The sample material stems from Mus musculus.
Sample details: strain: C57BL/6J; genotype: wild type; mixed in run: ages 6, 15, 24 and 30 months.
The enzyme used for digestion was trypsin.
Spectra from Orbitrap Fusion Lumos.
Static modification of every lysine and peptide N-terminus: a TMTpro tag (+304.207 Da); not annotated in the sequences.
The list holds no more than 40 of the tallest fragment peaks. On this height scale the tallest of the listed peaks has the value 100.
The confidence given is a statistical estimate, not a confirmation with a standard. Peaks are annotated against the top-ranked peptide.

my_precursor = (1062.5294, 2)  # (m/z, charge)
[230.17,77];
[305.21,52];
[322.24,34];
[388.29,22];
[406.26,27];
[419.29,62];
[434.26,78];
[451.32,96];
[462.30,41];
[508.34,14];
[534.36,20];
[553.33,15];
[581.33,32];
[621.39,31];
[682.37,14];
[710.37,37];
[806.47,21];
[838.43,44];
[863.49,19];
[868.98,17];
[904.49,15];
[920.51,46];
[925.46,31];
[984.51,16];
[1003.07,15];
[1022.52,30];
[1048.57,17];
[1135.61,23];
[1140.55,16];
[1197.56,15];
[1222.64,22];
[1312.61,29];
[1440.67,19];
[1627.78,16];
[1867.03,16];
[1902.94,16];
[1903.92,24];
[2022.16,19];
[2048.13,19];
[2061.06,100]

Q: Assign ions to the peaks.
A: 451.32 is y1+ +K | 984.51 is y7+ | 434.26 is b1+ +E | 581.33 is b2+ +F | 710.37 is b3+ +E | 838.43 is b4+ +Q | 925.46 is b5+ +S | 1140.55 is b7+ +SQ | 1197.56 is b8+ +G | 534.36 is y2-CH4SO+ | 621.39 is y3-CH4SO+ | 806.47 is y5-CH4SO+ | 863.49 is y6-CH4SO+ | 920.51 is y7-CH4SO+ | 1048.57 is y8-CH4SO+ | 1135.61 is y9-CH4SO+ | 1222.64 is y10-CH4SO+ | 406.26 is a1+ | 553.33 is a2+ | 682.37 is a3+ | 305.21 is intact tag

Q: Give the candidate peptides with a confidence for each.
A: EFEQSSQGGGQSM[Oxidation]K (near certain)

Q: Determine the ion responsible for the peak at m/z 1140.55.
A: The peak at m/z 1140.55 is the ion b7+, which here means the first 7 residues (EFEQSSQ), charge 1+.

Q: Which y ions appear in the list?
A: y1 and y7.

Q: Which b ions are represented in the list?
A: b1, b2, b3, b4, b5, b7 and b8.

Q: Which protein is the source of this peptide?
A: FYVE, RhoGEF and PH domain-containing protein 5 (Fgd5, Q80UZ0), residues 776 to 789.